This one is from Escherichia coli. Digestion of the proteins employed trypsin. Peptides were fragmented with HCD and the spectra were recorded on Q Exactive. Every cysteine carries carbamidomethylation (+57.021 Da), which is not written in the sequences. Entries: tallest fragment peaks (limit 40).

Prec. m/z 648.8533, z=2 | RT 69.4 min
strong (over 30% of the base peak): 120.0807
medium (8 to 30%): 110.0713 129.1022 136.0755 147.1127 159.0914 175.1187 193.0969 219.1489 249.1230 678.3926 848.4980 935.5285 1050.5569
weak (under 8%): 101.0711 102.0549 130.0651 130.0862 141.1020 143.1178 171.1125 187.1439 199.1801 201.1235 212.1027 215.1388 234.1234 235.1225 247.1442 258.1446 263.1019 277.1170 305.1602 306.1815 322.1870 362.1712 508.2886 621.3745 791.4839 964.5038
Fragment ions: y1 +R = 175.12; y2 +F = 322.19; y4 +SV = 508.29; y5 +I = 621.37; y6 +G = 678.39; y7 +L = 791.48; y8 +G = 848.50; y9 +S = 935.53; y10 +N[+0.9840] = 1050.56; b2 +VF = 247.14; b3 +N[+0.9840] = 362.17; y2-NH3 = 305.16; a2 = 219.15; internal-GL-CO = 143.12; internal-GL = 171.11; internal-IS = 201.12; internal-SGL = 258.14; internal-FN[+0.9840] = 263.10; imm(F) = 120.08
Plausible peptides:
* VFN[+0.9840]SGLGISVFR | 0.99
Modifications: deamidation on N3 | Precursor error: +3.6 ppm | Matched intensity: 65% | Backbone bonds with an ion: 9 of 11 | Observed mass: 1295.692 Da | Stretches of unproven order: V1-F2, S9-V10